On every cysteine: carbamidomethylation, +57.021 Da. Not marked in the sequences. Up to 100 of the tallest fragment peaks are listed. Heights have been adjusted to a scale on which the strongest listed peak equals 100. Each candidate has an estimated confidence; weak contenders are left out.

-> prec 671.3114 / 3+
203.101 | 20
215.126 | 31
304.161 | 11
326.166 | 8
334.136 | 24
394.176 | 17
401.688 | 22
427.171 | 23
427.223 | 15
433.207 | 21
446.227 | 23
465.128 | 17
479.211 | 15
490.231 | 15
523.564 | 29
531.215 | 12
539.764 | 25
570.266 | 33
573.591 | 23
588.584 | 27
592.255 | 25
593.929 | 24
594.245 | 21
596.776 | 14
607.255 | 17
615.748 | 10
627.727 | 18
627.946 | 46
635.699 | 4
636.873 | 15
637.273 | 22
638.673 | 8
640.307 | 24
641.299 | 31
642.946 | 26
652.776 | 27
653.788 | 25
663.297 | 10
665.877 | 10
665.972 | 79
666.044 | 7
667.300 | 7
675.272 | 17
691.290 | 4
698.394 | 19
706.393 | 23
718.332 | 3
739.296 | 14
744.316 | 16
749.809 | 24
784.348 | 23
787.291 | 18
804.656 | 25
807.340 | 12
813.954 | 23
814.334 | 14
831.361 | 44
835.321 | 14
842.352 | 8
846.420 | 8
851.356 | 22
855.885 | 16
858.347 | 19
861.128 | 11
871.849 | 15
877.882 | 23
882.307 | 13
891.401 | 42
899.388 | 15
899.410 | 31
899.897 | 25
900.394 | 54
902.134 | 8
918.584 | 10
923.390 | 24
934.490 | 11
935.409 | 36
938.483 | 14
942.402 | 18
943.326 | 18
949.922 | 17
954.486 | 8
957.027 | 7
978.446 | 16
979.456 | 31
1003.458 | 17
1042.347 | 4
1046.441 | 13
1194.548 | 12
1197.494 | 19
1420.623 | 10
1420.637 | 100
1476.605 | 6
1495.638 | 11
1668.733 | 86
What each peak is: 304.16 = y(2); 433.21 = y(3); 570.27 = y(4); 831.36 = y(6); 978.45 = y(7); 596.78 = y(9)^2; 653.79 = y(10)^2; 1420.62 = y(11); 784.35 = y(12)^2; 1668.73 = y(13); 899.39 = y(14)^2; 949.92 = y(15)^2; 935.41 = b(8); 814.33 = y(6)-NH3; 326.17 = b(3)-H2O; 427.22 = b(4)-H2O; 899.90 = y(14)^2+i
Plausible peptides:
#1 LTETFNNDVFNFHEER	99%
Modified residues: none
Chemical formula: C89H126N24O30
Precursor mass error: +2.6 ppm
Intensity explained: 21%
Source protein: NADH-quinone oxidoreductase subunit C (nuoC, A0A1M5H5C4)
Location: 12-27
Organism: Flavobacterium johnsoniae
Residues whose order the peaks leave open: N11-F12, E15-R16

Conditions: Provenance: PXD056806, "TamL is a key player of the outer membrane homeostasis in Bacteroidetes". Material from Flavobacterium johnsoniae was analysed. Conditions of this sample: medium: CYE medium. Proteins were digested with trypsin. Acquisition instrument: timsTOF Pro.